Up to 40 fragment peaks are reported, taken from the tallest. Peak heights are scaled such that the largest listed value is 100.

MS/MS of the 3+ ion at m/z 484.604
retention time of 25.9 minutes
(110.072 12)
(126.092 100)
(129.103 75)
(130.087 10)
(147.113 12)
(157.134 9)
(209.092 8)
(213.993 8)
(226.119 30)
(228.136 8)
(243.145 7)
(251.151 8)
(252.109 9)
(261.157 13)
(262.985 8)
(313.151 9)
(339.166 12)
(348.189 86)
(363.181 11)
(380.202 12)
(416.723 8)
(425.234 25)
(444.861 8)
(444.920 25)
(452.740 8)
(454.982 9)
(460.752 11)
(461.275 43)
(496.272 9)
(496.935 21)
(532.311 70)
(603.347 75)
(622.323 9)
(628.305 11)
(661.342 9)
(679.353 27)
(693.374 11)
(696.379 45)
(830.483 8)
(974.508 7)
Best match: KNHLEGK[Acetyl]AAISNK
Estimated confidence: high, 99%
PTMs: acetylation on K7
Calculated monoisotopic mass: 1450.7892 Da
Bonds covered: 10 of 12
Species: Homo sapiens
Residues whose order the peaks leave open: K1-N2, L4-E5
Fragment assignments: imm H at 110.072, imm K(ac)-NH3 at 126.092, y1-H2O at 129.103, y1-NH3 at 130.087, y1 at 147.113, b2-NH3 at 226.119, int GK[Acetyl] at 228.136, b2 at 243.145, int HL at 251.151, int NH at 252.109, y2 at 261.157, y3 at 348.189, b3-NH3 at 363.181, b3 at 380.202, b7-NH3++ at 416.723, b7++ at 425.234, b8++ at 460.752, y4 at 461.275, b9++ at 496.272, y5 at 532.311, y6 at 603.347, b6-H2O at 661.342, b6 at 679.353, y8 at 830.483, b9-NH3 at 974.508

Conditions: Source organism: Homo sapiens. Protein digestion was performed with trypsin. MS2 fragmentation method: HCD.